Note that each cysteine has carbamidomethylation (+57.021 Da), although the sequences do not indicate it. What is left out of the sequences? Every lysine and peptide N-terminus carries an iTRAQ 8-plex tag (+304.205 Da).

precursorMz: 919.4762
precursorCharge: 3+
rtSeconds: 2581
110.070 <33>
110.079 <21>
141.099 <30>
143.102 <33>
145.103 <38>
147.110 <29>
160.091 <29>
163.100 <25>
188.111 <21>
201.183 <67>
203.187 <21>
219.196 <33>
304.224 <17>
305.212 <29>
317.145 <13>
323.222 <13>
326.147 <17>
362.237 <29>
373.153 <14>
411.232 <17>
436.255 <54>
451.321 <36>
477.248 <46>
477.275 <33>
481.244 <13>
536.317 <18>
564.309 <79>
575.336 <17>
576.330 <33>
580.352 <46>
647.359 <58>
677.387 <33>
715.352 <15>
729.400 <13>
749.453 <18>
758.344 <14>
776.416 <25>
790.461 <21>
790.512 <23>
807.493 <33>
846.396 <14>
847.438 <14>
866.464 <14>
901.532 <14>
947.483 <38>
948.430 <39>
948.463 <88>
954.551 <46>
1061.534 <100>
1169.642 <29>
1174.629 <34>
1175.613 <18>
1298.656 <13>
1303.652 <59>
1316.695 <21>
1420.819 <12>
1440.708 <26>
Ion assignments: 451.321 -> y1 +K, 580.352 -> y2 +E, 807.493 -> y5 +GAV, 954.551 -> y6 +F, 1169.642 -> y8 +SQ, 1316.695 -> y9 +F, 362.237 -> b1 +G, 576.330 -> b3 +DV, 647.359 -> b4 +A, 776.416 -> b5 +E, 948.463 -> b7 +GD, 1061.534 -> b8 +L, 1174.629 -> b9 +I, 1303.652 -> b10 +E, 1440.708 -> b11 +H, 790.461 -> y5-NH3, 110.070 -> imm(H), 305.212 -> intact tag
Sequence: GDVAEGDLIEHFSQFGAVEK
Match probability: 0.99
PTMs: only the fixed ones | Calculated monoisotopic mass: 2755.4278 Da | Mass error: -7.6 ppm | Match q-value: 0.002 | Organism: Mus musculus | Precursor neutral mass: 2755.407 Da

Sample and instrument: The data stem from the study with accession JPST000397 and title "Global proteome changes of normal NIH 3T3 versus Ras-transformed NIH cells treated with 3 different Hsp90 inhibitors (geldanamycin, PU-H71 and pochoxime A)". Sample organism: Mus musculus. Experimental condition: material: cultured fibroblast cells; time: 24 h treatment; medium: DMEM with 10% fetal bovine serum; mixed in run: normal NIH-3T3 and Ras-transformed NIH-3T3 cells treated with vehicle (DMSO), geldanamycin, PU-H71 or pochoxime A. Digestion enzyme: trypsin. The measurements were made on TripleTOF 5600.